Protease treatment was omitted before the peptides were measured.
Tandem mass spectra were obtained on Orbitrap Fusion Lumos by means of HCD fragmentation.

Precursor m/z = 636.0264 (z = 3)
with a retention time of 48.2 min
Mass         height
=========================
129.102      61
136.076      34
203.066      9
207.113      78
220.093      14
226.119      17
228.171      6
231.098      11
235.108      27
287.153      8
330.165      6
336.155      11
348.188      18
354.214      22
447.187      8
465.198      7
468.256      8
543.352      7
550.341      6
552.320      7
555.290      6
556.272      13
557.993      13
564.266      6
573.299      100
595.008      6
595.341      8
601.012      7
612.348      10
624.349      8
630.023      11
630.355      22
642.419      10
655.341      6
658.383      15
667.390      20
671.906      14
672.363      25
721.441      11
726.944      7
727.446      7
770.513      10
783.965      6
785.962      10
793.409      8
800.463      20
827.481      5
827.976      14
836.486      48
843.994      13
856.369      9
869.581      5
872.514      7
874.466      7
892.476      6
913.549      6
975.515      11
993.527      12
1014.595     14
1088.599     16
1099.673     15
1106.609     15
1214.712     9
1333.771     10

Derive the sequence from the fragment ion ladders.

For precursor m/z 636.0264 and charge 3+: neutral mass 1905.057 Da.

With water plus a proton (19.018) as the starting point, the y ladder from the C-terminus reads:
y2 220.093: +201.075 = a gap (could be N + S, in either order)
y3 348.188: +128.095 = K
y5 573.299: +225.111 = a gap (could be P + Q, in either order)
y6 672.363: +99.064 = V
y7 800.463: +128.100 = K
y8 913.549: +113.086 = L/I
y9 1014.595: +101.046 = T
y11 1214.712: +200.117 = a gap (could be L/I + S, or T + V, in either order)
Final y -> MH+: 691.35 = an unassigned stretch

b ladder, read from the N-terminal end, beginning with a proton (1.007):
b2 235.108: +234.101 = a gap (could be A + Y, or F + S, or H + P, in either order)
b3 336.155: +101.047 = T
b4 465.198: +129.043 = E
b5 564.266: +99.068 = V
b7 793.409: +229.143 = a gap (could be K + T, in either order)
b8 892.476: +99.067 = V
b9 993.527: +101.051 = T
b10 1106.609: +113.082 = L/I
b12 1333.771: +227.162 = a gap (could be K + V, in either order)

b 564.266 plus y 1214.712 differs from the neutral mass plus two protons by 128.09 = K
b 793.409 plus y 1214.712 differs from the neutral mass plus two protons by 101.05 = T

Sequence with mass gaps: <gap 234.101>TEVKTVTLKV<gap 225.111>K<gap 201.075>. L is written for L/I.

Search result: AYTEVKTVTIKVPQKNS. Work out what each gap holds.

AY accounts for the 234.101 gap (calc. 234.100).
PQ accounts for the 225.111 gap (calc. 225.111).
NS accounts for the 201.075 gap (calc. 201.075).
Total: 1905.057 Da calculated, 1905.057 Da from the precursor.

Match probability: 99%
Interpreted peaks:
- 136.076: immonium Y
- 203.066: y2-NH3
- 207.113: a2
- 220.093: y2
- 226.119: internal-PQ
- 228.171: internal-VK
- 231.098: internal-TE
- 235.108: b2
- 287.153: y5++
- 330.165: internal-TEV
- 336.155: b3
- 348.188: y3
- 354.214: internal-PQK
- 447.187: b4-H2O
- 465.198: b4
- 468.256: internal-PQKN
- 555.290: y5-H2O
- 556.272: y5-NH3
- 557.993: y15+++
- 564.266: b5
- 573.299: y5
- 612.348: y16+++
- 630.023: precursor-H2O+++
- 630.355: precursor-NH3+++
- 655.341: y6-NH3
- 658.383: b12-H2O++
- 667.390: b12++
- 671.906: y12++
- 672.363: y6
- 721.441: y13++
- 785.962: y14++
- 793.409: b7
- 800.463: y7
- 827.481: y15-H2O++
- 827.976: y15-NH3++
- 836.486: y15++
- 843.994: b15++
- 874.466: b8-H2O
- 892.476: b8
- 913.549: y8
- 975.515: b9-H2O
- 993.527: b9
- 1014.595: y9
- 1088.599: b10-H2O
- 1106.609: b10
- 1214.712: y11
- 1333.771: b12